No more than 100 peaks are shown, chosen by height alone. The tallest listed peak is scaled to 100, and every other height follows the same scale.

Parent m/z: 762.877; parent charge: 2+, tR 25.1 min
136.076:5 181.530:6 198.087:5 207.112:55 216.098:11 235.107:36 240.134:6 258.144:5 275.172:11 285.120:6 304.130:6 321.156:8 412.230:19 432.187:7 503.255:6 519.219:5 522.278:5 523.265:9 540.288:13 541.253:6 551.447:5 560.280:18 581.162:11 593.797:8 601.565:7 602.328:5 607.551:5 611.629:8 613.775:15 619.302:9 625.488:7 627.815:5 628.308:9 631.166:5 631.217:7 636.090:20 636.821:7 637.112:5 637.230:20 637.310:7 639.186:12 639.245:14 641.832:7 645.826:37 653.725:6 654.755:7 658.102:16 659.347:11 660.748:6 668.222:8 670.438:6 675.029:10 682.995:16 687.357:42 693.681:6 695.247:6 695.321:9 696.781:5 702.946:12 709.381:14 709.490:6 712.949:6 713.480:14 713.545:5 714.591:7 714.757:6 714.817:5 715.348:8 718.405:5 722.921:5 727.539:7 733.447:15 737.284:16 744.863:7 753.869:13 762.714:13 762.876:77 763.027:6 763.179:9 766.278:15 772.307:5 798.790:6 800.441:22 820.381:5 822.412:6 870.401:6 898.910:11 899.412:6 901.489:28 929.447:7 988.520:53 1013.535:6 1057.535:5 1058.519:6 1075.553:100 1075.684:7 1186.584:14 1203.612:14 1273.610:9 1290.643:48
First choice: SFSQSSTLFQHQK, firm, 99%
Elemental formula: C67H101N19O22; Monoisotopic mass: 1523.7369 Da; Cleavages seen: 10 of 12; From protein: Zinc finger protein 22 (ZNF22, P17026); Protein positions: 63-75; Protein's organism: Homo sapiens; Observed mass: 1523.739 Da; Order not shown by the fragments: S1-F2, Q12-K13
Ions assigned:
y9	1075.55
parent^2	762.88
a2	207.11
y8	988.52
y11	1290.64
y5	687.36
y11^2	645.83
b2	235.11
y7	901.49
y6	800.44
y3	412.23
y10-NH3	1186.58
y10	1203.61
parent-H2O^2	753.87
y4	540.29
internal-SQ	216.10
y2	275.17
y4-NH3	523.27
y11-NH3	1273.61
y10-NH3^2	593.80
y11-NH3^2	637.31
b4-H2O	432.19
y11-H2O^2	636.82
b3-H2O	304.13
y9-NH3	1058.52
internal-FQHQ	541.25
y2-NH3	258.14
internal-SQ-H2O	198.09
b8-H2O	820.38
b5-H2O	519.22
y4-H2O	522.28
y9-H2O	1057.54

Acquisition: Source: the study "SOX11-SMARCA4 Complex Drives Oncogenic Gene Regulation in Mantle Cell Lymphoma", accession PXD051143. Taxonomy: Homo sapiens. Sample details: strain: JVM2; material: nuclear protein extract; genotype: BioID2 only (control); treatment: doxycycline 0.1 ug/mL and biotin 50 uM; time: 24 h; extract: streptavidin pull-down of biotinylated proteins. The protease used was trypsin. Instrument: Orbitrap Fusion Lumos (fragmentation by HCD).